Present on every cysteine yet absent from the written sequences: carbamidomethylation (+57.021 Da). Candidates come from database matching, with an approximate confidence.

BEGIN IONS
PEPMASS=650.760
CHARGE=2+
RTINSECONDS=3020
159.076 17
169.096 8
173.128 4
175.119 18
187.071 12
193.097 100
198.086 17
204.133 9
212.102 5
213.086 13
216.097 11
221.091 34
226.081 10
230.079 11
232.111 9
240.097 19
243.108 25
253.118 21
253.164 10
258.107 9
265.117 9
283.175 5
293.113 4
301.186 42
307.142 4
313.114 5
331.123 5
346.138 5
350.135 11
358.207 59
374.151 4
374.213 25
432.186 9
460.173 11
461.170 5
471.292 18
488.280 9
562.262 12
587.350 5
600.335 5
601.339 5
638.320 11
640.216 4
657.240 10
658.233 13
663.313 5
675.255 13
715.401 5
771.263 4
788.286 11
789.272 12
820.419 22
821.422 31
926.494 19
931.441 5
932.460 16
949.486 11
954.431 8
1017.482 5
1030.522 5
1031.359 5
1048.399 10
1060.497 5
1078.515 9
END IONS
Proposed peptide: ASGEDNTMNQFS [0.90]
Modifications: none; Chemical formula: C51H77N15O23S; Theoretical neutral mass: 1299.5037 Da; Share of listed intensity explained: 18%; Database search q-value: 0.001
Ion assignments:
- 159.076: b2
- 198.086: b3-H2O
- 216.097: b3
- 253.118: y2
- 460.173: b5
- 657.240: b7-H2O
- 658.233: b7-NH3
- 675.255: b7
- 788.286: b8-H2O
- 789.272: b8-NH3
- 1031.359: b10-NH3
- 1048.399: b10

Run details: The protease used was trypsin. Spectrometer: Q Exactive.